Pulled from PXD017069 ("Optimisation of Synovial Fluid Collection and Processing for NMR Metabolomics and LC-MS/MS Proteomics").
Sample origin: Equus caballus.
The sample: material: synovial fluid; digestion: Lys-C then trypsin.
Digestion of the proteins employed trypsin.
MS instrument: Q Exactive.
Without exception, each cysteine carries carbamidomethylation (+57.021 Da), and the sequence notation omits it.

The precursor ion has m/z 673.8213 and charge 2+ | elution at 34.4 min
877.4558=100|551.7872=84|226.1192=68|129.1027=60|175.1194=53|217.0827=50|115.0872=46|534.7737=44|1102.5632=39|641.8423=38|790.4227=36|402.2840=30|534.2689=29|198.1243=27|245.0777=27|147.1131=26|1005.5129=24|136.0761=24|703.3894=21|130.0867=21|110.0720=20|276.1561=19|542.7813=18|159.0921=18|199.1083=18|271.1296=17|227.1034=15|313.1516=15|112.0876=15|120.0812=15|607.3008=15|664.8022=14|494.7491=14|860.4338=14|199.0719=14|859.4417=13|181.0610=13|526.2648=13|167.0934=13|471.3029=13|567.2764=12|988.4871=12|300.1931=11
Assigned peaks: 147.1131 [y1 +K], 402.2840 [y3 +RV], 703.3894 [y5 +WD], 790.4227 [y6 +S], 877.4558 [y7 +S], 1005.5129 [y8 +Q], 1102.5632 [y9 +P], 551.7872 [y9 2+], 245.0777 [b2 +DE], 129.1027 [y1-H2O], 130.0867 [y1-NH3], 859.4417 [y7-H2O], 860.4338 [y7-NH3], 988.4871 [y8-NH3], 494.7491 [y8-NH3 2+], 542.7813 [y9-H2O 2+], 607.3008 [y10-H2O 2+], 217.0827 [a2], 198.1243 [int PQ-CO], 199.1083 [int EP-CO], 226.1192 [int PQ], 227.1034 [int EP], 313.1516 [int PQS], 112.0876 [imm R-NH3], 159.0921 [imm W]
Best match: DEPQSSWDRVK (very high, 99%)
PTMs: none; Theoretical neutral mass: 1345.6262 Da; Precursor error: +1.3 ppm; Bond coverage: 7 of 10; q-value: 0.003; Observed mass: 1345.628 Da; Termini: one end was not made by the enzyme; Residues the ladder does not order: D1-E2, W7-D8, R9-V10